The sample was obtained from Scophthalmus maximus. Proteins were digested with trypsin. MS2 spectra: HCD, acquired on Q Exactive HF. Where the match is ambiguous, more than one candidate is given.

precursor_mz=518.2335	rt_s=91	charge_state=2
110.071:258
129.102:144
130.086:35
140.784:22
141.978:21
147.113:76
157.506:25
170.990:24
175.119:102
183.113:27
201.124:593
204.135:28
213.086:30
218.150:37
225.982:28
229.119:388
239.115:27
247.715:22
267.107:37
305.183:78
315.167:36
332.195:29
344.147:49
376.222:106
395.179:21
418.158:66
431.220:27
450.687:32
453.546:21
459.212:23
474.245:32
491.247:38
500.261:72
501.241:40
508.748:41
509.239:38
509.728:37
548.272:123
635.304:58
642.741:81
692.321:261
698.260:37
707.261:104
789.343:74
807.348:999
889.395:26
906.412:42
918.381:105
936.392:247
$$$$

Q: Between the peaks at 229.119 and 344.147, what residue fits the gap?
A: Observed difference: 115.028. Matching residue: aspartate (D). Residue mass: 115.027.

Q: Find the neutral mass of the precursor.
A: Result 1034.452 Da; calc: (m/z − 1.00728) × 2.

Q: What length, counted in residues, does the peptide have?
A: The peptide is 11 residues long.

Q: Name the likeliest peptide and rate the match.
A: VEDGSGDASAK [secure]

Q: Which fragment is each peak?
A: y1-H2O (129.102), y1-NH3 (130.086), y1 (147.113), a2 (201.124), y2 (218.150), b2 (229.119), y3 (305.183), b3 (344.147), y4 (376.222), y5 (491.247), y6 (548.272), y7 (635.304), y8 (692.321), y9-H2O (789.343), y9 (807.348), y10-H2O (918.381), y10 (936.392)

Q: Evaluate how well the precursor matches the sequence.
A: Taking 518.2331 as the calculated m/z, the error equals +0.8 ppm.

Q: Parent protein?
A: H/ACA ribonucleoprotein complex subunit DKC1 (dkc1, A0A8D2ZLJ9), residues 433 to 443; number of other genes with the same peptide: 2.